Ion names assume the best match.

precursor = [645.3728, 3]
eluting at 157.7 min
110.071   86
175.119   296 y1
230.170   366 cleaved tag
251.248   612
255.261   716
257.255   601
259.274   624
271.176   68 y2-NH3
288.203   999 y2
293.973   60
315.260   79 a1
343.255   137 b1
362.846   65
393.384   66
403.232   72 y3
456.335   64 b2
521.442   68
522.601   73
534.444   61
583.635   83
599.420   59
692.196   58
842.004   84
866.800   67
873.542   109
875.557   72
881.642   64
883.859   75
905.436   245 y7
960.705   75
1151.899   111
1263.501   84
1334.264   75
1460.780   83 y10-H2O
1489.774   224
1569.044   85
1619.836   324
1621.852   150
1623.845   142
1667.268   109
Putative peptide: [+229.1629]-IITK[+229.1629]DEIMEDLR
Probability correct: 99%
Other contenders: n/a
Modified residues: a TMT 6/10/11-plex tag on the N-terminus and a TMT 6/10/11-plex tag on K4
Calculated mass: 1933.0960 Da
Matched intensity: 32%
Cleavages seen: 6 of 11
Source protein: WD repeat-containing protein 63 (MGAL_10B057139, A0A8B6FPZ4)
Protein positions: 145-156
Order not fixed by the main ion series: T3-D5, E6-E9

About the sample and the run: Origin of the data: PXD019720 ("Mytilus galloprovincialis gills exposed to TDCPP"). The sample was obtained from Mytilus galloprovincialis. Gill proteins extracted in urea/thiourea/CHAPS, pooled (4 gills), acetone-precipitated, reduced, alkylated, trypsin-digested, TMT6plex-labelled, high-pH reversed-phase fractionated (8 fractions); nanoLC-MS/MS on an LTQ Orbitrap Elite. Experimental condition: run type: fraction series; material: gills; mixed conditions: control, solvent control (acetone) and TDCPP 10 µg/L at 7 and 28 days; extract: high pH reversed-phase peptide fraction; fraction: fraction 4. The digest was prepared with trypsin. Instrument for these spectra: LTQ Orbitrap Elite.